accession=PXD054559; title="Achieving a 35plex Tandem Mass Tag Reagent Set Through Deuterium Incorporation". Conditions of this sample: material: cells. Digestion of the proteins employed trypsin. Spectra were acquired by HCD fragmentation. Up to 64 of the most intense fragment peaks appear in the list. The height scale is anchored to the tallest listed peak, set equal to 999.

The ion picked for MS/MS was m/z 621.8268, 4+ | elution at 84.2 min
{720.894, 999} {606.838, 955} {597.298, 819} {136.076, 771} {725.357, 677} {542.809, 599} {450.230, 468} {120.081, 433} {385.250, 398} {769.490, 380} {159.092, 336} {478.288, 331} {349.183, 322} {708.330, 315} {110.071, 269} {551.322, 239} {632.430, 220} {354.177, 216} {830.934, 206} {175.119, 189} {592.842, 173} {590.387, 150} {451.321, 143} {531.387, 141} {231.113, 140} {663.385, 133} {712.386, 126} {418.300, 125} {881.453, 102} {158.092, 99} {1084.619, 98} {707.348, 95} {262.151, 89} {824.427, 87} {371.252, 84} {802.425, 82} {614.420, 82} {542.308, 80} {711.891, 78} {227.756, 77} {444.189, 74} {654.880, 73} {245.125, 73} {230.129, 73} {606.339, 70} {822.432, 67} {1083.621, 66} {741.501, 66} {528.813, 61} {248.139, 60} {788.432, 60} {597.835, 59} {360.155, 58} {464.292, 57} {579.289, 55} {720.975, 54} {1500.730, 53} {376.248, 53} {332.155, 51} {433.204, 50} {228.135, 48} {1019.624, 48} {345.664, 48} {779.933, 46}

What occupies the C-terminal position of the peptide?
Arginine, symbol R.

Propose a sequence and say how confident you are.
[TMTpro]-LLTHWEQLDYGVQFTSSR
Probability correct: 99%

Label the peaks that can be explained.
immonium H	110.07
immonium F	120.08
immonium Y	136.08
y1-NH3	158.09
immonium W	159.09
y1	175.12
internal VQ	228.14
y2-NH3	245.13
y2	262.15
y3-NH3	332.16
y3	349.18
y6-H2O++	354.18
b4++	385.25
b1	418.30
y4-NH3	433.20
internal WEQ	444.19
y4	450.23
b5++	478.29
b2	531.39
b6++	542.81
y5-H2O	579.29
y5	597.30
b7-H2O++	597.84
b7++	606.84
b3-H2O	614.42
b3	632.43
b8++	663.39
y6-H2O	707.35
y6-NH3	708.33
b9-H2O++	711.89
b9-NH3++	712.39
b9++	720.89
y6	725.36
b4	769.49
b10++	802.43
y7	824.43
b11++	830.93
y8	881.45
b6	1084.62

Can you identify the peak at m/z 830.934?
What appears at m/z 830.934 is b11++, namely the first 11 residues (LLTHWEQLDYG), charge 2+.